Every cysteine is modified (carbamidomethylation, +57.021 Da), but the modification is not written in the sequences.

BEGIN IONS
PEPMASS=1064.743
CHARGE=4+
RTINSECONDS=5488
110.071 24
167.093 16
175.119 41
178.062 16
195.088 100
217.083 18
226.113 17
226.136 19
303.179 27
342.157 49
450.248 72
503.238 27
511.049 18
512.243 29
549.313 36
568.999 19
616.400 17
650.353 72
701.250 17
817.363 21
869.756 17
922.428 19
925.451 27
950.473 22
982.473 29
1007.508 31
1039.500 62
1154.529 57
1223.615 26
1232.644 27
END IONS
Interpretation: GHFLSGWHTIYLPDCRPLTVLCDM(+15.99)DTDGGGW(+31.99)TVFQR
Probability correct: 35%
Could also be: something unlisted, probability 65%
What each peak is: imm(H) 110.071; a2 167.093; y1 175.119; b2 195.088; internal-DT 217.083; y2 303.179; b3 342.157; y3 450.248; b9-H2O^2+ 503.238; b9^2+ 512.243; y4 549.313; y5 650.353; b8 922.428; y7 925.451; y8 982.473; y9 1039.500; y10 1154.529; b21-H2O^2+ 1223.615; b21^2+ 1232.644

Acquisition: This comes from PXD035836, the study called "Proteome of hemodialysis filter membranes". In terms of species, the sample is from Homo sapiens. Sample conditions: material: hemodialysis membrane eluate; clinical group: end stage renal disease; treatment: hemodialysis; extract: chaotropic buffer elution; time: day 5; method: Orbitrap Exploris 480 with FAIMS. Enzyme used for proteolysis: trypsin. Peptide fragmentation: HCD.